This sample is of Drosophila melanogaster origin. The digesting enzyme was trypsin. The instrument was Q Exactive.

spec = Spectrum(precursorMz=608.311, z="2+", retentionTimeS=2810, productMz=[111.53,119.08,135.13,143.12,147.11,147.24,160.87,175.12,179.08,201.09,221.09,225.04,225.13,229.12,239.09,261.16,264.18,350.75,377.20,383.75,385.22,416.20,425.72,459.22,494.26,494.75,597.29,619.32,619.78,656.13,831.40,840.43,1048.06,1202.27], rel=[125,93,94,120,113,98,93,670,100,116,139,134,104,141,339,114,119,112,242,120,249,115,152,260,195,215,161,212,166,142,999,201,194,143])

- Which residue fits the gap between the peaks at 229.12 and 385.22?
  The step is 156.10; arginine (R) has residue mass 156.10 and matches it.

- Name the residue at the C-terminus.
  R, arginine.

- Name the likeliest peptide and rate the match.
  1. VERPDLEAMR 0.99

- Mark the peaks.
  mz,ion
175.12,y1
201.09,int EA
229.12,b2
377.20,y3
385.22,b3
416.20,y7^2+
494.26,y8^2+
619.32,y5
831.40,y7

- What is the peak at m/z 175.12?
  What appears at m/z 175.12 is y1, namely the last residue (R), charge 1+.

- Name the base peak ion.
  m/z 831.40 is due to y7, that is, the last 7 residues (PDLEAMR), charge 1+.

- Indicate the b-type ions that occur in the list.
  b2 and b3.

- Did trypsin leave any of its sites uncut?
  Zero missed sites.